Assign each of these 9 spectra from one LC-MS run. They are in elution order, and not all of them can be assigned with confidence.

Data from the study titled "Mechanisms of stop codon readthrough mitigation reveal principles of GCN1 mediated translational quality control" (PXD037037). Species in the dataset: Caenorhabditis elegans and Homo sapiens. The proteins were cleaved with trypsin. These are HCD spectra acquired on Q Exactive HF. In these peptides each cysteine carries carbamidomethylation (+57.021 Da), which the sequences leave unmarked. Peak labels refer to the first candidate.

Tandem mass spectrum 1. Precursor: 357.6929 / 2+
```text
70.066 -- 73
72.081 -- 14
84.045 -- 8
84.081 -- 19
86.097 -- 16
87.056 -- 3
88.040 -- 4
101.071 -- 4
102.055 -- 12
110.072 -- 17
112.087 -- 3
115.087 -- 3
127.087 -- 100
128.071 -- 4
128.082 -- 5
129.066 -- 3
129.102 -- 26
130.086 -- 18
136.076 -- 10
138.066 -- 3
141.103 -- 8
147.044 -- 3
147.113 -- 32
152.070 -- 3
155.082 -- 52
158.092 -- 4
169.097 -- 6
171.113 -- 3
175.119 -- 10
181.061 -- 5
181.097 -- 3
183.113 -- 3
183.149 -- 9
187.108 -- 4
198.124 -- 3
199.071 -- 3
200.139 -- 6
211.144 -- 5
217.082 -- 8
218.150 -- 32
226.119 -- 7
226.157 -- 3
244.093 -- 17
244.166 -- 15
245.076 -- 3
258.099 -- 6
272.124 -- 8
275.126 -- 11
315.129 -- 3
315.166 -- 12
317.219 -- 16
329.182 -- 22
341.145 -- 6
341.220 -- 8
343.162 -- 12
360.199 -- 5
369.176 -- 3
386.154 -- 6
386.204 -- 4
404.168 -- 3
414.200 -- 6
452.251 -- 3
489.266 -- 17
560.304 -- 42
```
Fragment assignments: 127.087: a2; 70.066: imm. P; 155.082: b2; 560.304: y6; 147.113: y1; 218.150: y2; 129.102: y1-H2O; 329.182: y7++; 84.081: imm. K-NH3; 130.086: y1-NH3; 489.266: y5; 244.093: int(AGD); 317.219: y3; 72.081: imm. V; 343.162: int(AGDV); 272.124: int(GDV); 141.103: int(PA-CO); 226.119: b3; 169.097: int(PA); 200.139: y2-H2O; 341.145: int(PAGD); 88.040: imm. D; 101.071: int(AG-CO); 129.066: int(AG); 171.113: int(VA); 198.124: a3
Possible peptides:
- GPAGDVAK (90%)
Calculated monoisotopic mass: 713.3708 Da | Precursor error: +0.6 ppm | Protein: K Homology domain-containing protein (vgln-1, Q17832) | Species: Caenorhabditis elegans | Neutral mass: 713.371 Da | Stretches of unproven order: G4-D5

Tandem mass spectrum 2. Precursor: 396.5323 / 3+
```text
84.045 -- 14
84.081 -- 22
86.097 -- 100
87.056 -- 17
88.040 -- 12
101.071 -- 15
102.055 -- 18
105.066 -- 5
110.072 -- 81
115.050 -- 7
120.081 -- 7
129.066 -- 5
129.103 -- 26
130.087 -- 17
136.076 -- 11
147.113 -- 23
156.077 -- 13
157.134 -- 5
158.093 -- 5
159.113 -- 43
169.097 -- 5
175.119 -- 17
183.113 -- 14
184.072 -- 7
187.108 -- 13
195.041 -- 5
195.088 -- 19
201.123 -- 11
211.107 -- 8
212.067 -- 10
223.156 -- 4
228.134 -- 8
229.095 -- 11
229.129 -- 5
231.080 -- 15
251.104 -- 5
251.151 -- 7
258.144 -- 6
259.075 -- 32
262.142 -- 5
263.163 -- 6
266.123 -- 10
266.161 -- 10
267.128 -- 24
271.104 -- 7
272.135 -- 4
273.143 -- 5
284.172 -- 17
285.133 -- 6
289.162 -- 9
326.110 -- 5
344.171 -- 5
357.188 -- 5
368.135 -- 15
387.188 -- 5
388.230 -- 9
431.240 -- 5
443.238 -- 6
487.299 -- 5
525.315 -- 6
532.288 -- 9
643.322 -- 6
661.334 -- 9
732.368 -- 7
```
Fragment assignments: 86.097: imm. L/I; 110.072: imm. H; 129.103: y1-H2O; 147.113: y1; 84.081: imm. K-NH3; 102.055: imm. E; 87.056: imm. N; 284.172: y2; 130.087: y1-NH3; 84.045: imm. E-H2O; 266.161: y2-H2O; 532.288: y4; 661.334: y5; 228.134: b2; 211.107: b2-NH3; 120.081: imm. F; 732.368: y6; 643.322: y5-H2O; 431.240: y3
Possible peptides:
- LNNNAETFHK (99%)
Calculated monoisotopic mass: 1186.5731 Da | Precursor error: +1.7 ppm | Protein: RRM domain-containing protein (rbm-28, O62325) | Species: Caenorhabditis elegans | Neutral mass: 1186.575 Da | Stretches of unproven order: L1-N2

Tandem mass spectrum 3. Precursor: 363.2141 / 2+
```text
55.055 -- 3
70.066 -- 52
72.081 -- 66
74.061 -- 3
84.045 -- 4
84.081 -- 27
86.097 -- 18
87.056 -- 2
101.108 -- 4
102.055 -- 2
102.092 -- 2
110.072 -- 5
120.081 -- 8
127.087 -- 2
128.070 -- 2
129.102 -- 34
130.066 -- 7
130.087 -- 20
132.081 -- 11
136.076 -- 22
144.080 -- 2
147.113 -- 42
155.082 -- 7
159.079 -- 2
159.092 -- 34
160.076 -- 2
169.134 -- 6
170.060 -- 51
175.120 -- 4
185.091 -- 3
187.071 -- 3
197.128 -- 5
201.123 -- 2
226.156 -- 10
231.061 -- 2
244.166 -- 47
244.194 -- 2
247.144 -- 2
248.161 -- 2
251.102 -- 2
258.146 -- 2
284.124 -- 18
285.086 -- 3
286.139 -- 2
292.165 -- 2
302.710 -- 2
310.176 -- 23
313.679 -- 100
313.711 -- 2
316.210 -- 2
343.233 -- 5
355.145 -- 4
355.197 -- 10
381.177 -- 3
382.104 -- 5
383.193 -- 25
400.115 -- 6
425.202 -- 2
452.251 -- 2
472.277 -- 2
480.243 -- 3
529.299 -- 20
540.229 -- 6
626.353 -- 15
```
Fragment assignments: 313.679: y6++; 72.081: imm. V; 70.066: imm. P; 244.166: y2; 147.113: y1; 129.102: y1-H2O; 84.081: imm. K-NH3; 383.193: b4; 130.087: y1-NH3; 529.299: y5; 284.124: int(PGE); 626.353: y6; 355.197: a4; 226.156: a3; 155.082: int(PG); 169.134: a2; 343.233: y3; 197.128: b2; 101.108: imm. K; 84.045: imm. E-H2O; 480.243: int(PGEVP); 187.071: int(GE); 286.139: int(GEV); 127.087: int(PG-CO); 102.055: imm. E; 472.277: y4
Possible peptides:
- VPGEVPK (95%)
Calculated monoisotopic mass: 724.4119 Da | Precursor error: +2.3 ppm | Protein: Eukaryotic translation initiation factor 3 subunit K (eif-3.K, Q9XUP3) | Species: Caenorhabditis elegans | Neutral mass: 724.414 Da | Stretches of unproven order: none

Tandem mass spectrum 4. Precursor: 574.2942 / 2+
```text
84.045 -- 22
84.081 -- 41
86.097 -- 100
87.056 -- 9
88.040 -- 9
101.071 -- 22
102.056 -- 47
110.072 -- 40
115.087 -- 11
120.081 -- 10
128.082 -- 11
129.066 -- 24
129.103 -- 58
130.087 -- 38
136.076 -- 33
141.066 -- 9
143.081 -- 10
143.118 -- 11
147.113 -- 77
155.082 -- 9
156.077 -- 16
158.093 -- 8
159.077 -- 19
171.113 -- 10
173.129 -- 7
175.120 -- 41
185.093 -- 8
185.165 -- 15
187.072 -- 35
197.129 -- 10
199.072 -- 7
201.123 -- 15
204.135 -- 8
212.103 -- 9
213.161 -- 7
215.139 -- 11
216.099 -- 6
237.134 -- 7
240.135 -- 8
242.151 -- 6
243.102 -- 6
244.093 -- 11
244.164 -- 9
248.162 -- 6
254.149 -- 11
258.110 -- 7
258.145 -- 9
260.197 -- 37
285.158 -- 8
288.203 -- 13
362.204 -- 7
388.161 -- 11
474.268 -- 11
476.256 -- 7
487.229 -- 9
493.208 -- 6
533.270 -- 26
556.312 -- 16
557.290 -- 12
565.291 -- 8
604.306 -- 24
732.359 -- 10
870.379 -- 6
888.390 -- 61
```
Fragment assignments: no ion series assigned
Possible peptides: unidentified
Neutral mass: 1146.574 Da

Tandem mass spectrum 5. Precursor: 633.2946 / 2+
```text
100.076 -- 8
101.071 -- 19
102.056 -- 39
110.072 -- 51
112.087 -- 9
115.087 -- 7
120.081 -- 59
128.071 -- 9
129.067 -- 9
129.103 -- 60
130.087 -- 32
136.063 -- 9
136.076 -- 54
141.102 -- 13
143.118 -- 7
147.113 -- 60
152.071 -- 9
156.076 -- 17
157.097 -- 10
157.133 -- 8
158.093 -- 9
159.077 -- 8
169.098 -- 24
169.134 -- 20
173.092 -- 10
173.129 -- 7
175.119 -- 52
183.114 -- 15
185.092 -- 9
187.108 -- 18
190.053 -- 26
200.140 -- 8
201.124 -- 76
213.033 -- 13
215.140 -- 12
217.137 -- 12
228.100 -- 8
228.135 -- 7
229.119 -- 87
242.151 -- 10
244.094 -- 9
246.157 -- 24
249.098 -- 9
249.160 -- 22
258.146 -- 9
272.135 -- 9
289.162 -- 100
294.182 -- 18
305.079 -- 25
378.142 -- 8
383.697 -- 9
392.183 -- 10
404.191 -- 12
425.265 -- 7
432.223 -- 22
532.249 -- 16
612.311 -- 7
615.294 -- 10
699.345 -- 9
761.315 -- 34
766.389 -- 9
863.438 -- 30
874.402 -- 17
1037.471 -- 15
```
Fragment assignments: no ion series assigned
Possible peptides: unidentified
Neutral mass: 1264.575 Da

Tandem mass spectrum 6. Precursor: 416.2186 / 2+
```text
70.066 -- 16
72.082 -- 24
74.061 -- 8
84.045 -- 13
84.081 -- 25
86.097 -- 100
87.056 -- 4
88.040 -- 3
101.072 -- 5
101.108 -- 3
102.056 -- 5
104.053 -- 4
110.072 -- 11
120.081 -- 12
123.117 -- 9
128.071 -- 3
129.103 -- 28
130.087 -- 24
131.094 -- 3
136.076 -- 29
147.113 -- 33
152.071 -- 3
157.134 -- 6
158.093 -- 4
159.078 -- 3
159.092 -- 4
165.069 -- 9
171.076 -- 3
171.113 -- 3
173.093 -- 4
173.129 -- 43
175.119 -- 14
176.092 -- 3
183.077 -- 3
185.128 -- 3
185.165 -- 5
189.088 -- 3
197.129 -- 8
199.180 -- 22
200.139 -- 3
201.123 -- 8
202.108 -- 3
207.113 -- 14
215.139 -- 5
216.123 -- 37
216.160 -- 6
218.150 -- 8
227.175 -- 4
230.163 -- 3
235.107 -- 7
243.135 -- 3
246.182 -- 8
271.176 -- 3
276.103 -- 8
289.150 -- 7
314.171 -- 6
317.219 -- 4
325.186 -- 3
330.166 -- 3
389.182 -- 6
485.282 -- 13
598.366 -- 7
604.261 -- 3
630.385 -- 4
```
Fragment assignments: no ion series assigned
Possible peptides: unknown
Neutral mass: 830.423 Da

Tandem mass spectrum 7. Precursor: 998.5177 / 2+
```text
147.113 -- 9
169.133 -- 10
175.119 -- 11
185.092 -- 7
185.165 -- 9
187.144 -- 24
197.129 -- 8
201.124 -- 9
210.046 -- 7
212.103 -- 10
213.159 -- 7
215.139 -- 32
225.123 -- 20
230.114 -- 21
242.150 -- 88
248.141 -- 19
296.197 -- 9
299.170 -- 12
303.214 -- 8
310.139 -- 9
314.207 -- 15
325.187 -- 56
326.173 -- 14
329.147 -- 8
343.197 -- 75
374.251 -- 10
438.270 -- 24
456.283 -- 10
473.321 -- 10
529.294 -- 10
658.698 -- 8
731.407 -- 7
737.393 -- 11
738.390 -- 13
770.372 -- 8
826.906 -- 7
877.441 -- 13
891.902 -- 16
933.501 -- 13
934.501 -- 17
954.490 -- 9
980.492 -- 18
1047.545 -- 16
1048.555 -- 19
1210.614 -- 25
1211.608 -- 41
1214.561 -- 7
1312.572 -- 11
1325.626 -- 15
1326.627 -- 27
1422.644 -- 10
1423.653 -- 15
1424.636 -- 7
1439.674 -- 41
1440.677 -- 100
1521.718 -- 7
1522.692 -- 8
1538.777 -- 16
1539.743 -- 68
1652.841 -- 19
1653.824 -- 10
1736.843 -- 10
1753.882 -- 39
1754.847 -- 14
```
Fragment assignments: no ion series assigned
Possible peptides: unknown
Neutral mass: 1995.021 Da

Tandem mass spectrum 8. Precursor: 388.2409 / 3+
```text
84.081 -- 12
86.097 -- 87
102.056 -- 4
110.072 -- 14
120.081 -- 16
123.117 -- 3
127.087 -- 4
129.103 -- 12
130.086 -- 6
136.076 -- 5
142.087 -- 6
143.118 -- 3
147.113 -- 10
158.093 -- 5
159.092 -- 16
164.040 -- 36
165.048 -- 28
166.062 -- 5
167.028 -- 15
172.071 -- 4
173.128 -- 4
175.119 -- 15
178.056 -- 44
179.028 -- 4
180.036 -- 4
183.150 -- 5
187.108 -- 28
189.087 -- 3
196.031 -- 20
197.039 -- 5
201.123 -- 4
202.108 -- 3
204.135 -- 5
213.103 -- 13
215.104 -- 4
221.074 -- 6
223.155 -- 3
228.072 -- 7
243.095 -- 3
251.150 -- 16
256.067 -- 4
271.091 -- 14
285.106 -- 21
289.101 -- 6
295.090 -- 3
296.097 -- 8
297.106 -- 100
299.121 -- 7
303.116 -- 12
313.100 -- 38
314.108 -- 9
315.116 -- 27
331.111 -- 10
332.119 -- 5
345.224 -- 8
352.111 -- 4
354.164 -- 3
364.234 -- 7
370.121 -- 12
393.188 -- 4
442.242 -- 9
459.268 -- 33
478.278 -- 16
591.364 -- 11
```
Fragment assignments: 86.097: imm. L/I; 459.268: y4; 478.278: b4; 251.150: b2; 175.119: y1; 110.072: imm. H; 591.364: b5; 442.242: y4-NH3; 345.224: y3; 364.234: b3; 158.093: y1-NH3; 223.155: a2
Possible peptides:
- IHINLLNGIR (95%)
Calculated monoisotopic mass: 1161.6982 Da | Precursor error: +2.3 ppm | Protein: SCP domain-containing protein (CELE_Y105C5B.18, Q9NAM3) | Species: Caenorhabditis elegans | Neutral mass: 1161.701 Da | Stretches of unproven order: I1-H2, G8-I9

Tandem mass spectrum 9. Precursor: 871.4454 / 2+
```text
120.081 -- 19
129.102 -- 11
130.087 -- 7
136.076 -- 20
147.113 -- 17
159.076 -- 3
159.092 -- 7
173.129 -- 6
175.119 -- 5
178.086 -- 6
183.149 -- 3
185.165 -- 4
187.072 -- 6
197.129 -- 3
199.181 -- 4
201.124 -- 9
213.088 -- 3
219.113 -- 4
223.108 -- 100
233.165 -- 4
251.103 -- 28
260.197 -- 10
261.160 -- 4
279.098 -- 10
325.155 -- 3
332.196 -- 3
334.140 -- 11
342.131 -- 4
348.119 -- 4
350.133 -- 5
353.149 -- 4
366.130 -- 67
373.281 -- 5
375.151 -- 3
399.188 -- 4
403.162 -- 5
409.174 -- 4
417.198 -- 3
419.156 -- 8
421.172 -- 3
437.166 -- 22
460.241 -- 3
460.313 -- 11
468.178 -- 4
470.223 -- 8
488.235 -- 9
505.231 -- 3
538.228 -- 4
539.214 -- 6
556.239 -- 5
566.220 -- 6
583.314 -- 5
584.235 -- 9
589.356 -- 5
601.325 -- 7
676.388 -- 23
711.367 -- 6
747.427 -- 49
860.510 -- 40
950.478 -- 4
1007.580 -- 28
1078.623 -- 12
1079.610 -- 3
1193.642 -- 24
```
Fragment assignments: no ion series assigned
Possible peptides: no confident match
Neutral mass: 1740.876 Da